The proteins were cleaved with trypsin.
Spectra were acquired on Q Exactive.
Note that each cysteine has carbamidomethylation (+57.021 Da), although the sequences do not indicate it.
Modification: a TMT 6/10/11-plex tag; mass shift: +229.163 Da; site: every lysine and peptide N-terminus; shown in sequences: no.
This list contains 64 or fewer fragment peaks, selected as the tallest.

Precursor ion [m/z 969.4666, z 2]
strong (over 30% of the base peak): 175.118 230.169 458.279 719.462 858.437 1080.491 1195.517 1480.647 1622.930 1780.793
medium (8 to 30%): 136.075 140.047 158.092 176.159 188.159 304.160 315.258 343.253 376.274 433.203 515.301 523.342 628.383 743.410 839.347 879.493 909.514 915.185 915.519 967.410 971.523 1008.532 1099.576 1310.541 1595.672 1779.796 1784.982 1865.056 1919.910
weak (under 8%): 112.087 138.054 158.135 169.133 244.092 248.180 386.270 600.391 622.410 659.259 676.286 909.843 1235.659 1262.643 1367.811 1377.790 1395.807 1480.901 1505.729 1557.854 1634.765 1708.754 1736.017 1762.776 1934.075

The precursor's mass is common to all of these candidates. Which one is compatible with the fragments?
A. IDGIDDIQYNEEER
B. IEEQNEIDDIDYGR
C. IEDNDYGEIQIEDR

A, that is, IDGIDDIQYNEEER. Matched b and y ions per candidate: 22 for A, 3 for B and 3 for C.

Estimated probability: 99%
Matched peaks:
Imm-R-17 112.09
Imm-Y 136.08
y(1)-17 158.09
y(1) 175.12
whole tag 230.17
NE internal 244.09
y(2) 304.16
a(1) 315.26
b(1) 343.25
y(3) 433.20
b(2) 458.28
b(3) 515.30
a(4) 600.39
b(4) 628.38
y(5)-17 659.26
y(5) 676.29
b(5) 743.41
y(6) 839.35
b(6) 858.44
y(7) 967.41
b(7) 971.52
y(8) 1080.49
b(8) 1099.58
y(9) 1195.52
b(9) 1262.64
y(10) 1310.54
y(12) 1480.65
b(11) 1505.73
y(13) 1595.67
b(12) 1634.77